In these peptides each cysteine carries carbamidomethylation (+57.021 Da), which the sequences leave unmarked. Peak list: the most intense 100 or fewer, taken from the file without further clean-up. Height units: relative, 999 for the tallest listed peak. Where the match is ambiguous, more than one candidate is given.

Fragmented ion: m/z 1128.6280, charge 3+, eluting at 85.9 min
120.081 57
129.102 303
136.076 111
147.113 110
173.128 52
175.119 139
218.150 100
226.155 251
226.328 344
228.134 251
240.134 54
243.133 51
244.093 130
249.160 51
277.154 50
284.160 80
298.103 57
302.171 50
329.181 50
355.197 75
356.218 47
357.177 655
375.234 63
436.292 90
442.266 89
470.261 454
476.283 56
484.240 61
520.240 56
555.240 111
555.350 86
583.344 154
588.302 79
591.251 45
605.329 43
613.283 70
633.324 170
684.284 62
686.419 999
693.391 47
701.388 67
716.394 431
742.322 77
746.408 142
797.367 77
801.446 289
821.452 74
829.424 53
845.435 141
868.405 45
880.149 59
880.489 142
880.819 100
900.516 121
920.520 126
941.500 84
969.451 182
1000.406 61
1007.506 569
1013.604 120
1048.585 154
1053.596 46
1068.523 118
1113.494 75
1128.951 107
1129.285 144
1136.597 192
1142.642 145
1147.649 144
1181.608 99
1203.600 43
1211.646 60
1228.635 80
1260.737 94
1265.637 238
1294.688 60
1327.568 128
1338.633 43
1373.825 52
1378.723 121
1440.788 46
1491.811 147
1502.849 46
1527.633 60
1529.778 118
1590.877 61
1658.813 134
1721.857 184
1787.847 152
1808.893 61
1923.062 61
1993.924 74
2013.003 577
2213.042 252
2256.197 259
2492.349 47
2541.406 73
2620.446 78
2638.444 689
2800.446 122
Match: LNEILYPPLKQEQVQVLIEKYEPNSSLAK 0.90
Mods: none | Formula: C155H251N37O47 | Theoretical neutral mass: 3382.8388 Da | Share of listed intensity explained: 36% | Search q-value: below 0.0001 | Protein's organism: Rattus norvegicus | Observed mass: 3382.862 Da
Assignments: 129.102: y1-H2O, 136.076: immonium Y, 147.113: y1, 218.150: y2, 228.134: b2, 329.181: a3, 356.218: internal EIL, 357.177: b3, 436.292: internal PPLK, 442.266: a4, 470.261: b4, 555.350: a5, 583.344: b5, 633.324: y11(2+), 693.391: internal PPLKQE, 716.394: y7, 746.408: b6, 845.435: y8, 1053.596: b9, 1136.597: y10, 1265.637: y11, 1378.723: y12, 1491.811: y13, 1590.877: y14, 2541.406: y22, 2620.446: y23-H2O, 2638.444: y23

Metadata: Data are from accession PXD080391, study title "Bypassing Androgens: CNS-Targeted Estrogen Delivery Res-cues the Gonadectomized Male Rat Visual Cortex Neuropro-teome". Derived from Rattus norvegicus. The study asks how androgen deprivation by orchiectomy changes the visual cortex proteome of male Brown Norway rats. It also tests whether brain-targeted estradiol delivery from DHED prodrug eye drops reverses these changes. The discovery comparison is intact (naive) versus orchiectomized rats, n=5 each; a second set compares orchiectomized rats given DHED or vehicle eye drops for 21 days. Conditions of this sample: strain: Brown Norway; material: visual cortex; treatment: orchiectomy. The digest was prepared with trypsin. Instrument | Orbitrap Exploris 480.